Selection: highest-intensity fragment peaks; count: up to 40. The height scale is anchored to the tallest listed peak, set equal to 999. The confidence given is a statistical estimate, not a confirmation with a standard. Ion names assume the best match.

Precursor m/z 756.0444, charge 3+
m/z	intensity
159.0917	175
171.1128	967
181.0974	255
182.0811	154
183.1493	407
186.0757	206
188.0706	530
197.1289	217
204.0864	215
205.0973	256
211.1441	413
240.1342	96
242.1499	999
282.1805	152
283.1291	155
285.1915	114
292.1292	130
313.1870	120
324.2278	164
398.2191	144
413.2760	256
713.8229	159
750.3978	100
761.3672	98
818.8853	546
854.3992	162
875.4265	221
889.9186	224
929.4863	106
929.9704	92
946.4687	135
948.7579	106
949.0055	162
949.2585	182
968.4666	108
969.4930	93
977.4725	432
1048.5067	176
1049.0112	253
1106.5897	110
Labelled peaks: [(205.0973, "y1 +W"), (977.4725, "y18++"), (1048.5067, "y20++ +AA"), (171.1128, "b2 +AV"), (242.1499, "b3 +A"), (313.1870, "b4 +A"), (968.4666, "y18-H2O++"), (285.1915, "a4"), (240.1342, "internal AAP"), (282.1805, "internal API"), (324.2278, "internal PIL"), (159.0917, "imm(W)"), (1049.0112, "y20++ 13C")]
Hits:
1. AVAAPILSHGHGLGHGWGDDLW (low)
Neutral mass: 2265.111 Da

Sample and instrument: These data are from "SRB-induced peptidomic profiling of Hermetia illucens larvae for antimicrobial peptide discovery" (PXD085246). The sample was obtained from Hermetia illucens. Recorded for this sample: material: whole larvae; time: fifth-instar larvae, 24 h after challenge; treatment: untreated control; extract: 8 M urea lysate, ultrafiltration filtrate (peptides). The workflow contained no protease digestion step. Fragmentation: HCD; instrument: Q Exactive HF-X.